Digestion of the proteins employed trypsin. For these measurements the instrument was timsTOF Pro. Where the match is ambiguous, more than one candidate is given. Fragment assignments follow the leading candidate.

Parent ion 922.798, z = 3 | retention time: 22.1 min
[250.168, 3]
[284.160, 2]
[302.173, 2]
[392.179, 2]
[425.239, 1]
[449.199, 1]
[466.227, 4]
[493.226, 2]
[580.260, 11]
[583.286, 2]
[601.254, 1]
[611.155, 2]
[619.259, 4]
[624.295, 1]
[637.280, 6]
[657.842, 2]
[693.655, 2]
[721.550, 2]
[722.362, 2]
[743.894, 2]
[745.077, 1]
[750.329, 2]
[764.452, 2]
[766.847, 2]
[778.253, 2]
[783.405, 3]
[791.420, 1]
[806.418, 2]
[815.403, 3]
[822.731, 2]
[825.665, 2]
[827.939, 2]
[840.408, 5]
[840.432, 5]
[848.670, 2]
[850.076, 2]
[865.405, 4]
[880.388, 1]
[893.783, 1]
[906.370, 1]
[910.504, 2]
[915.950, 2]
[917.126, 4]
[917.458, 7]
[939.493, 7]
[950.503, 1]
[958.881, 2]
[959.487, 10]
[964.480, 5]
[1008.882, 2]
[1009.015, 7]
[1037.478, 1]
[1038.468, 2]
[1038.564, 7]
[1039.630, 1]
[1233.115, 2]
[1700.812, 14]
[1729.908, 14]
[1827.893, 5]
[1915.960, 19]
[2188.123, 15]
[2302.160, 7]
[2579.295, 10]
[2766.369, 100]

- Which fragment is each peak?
  b3-H2O 284.16 | b3 302.17 | internal LYD 392.18 | internal LYDG 449.20 | internal TLYD 493.23 | b5 580.26 | b6 637.28 | b14++ 766.85 | y6 783.41 | y7 840.43 | y24+++ 893.78 | precursor-NH3+++ 917.13 | precursor-NH3+++ iso1 917.46 | y8 939.49 | y18++ 1009.02 | b10 1037.48 | y9 1038.56 | y22++ 1233.12 | y15 1729.91 | b17 1827.89 | y17 1915.96 | y21 2302.16 | precursor 2766.37

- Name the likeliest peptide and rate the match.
  STLYDGLTGEPFHNPVVVGQTYMLK, probability 99%